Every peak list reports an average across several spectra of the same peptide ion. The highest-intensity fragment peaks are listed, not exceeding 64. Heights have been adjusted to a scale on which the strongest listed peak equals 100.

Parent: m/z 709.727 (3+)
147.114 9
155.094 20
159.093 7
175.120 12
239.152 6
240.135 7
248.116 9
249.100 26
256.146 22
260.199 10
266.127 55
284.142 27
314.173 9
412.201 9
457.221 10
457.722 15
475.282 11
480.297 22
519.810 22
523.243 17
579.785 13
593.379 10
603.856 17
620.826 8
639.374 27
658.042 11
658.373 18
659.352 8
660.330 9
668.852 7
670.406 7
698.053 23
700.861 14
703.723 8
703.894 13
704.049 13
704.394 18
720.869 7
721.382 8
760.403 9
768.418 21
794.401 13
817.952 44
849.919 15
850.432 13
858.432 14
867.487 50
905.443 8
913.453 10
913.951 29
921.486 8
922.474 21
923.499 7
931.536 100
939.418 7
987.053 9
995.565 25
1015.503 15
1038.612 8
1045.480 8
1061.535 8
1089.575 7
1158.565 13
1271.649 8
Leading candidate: HQKVVEEAPAPGITPELRR (very high)
Mods: none
Elemental formula: C93H155N29O28
Calculated mass: 2126.1596 Da
Share of listed intensity explained: 50%
Source protein: Biotin carboxylase (accC, P24182)
Taxon: Escherichia coli
Order not shown by the fragments: P9-A10, P11-T14, P15-R18
Identified fragments: [(175.120, "y(1)"), (670.406, "y(5)"), (1038.612, "y(9)"), (519.810, "y(9)^2"), (603.856, "y(11)^2"), (639.374, "y(12)^2"), (703.894, "y(13)^2"), (768.418, "y(14)^2"), (817.952, "y(15)^2"), (867.487, "y(16)^2"), (931.536, "y(17)^2"), (995.565, "y(18)^2"), (266.127, "b(2)"), (921.486, "b(8)"), (1089.575, "b(10)"), (987.053, "y(18)-NH3^2"), (248.116, "b(2)-H2O"), (249.100, "b(2)-NH3"), (475.282, "b(4)-H2O"), (703.723, "parent-H2O^3"), (240.135, "internal APA"), (704.049, "parent-H2O^3 iso1"), (704.394, "parent-H2O^3 iso2")]

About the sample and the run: Source organism: Escherichia coli. Dissociation method: HCD.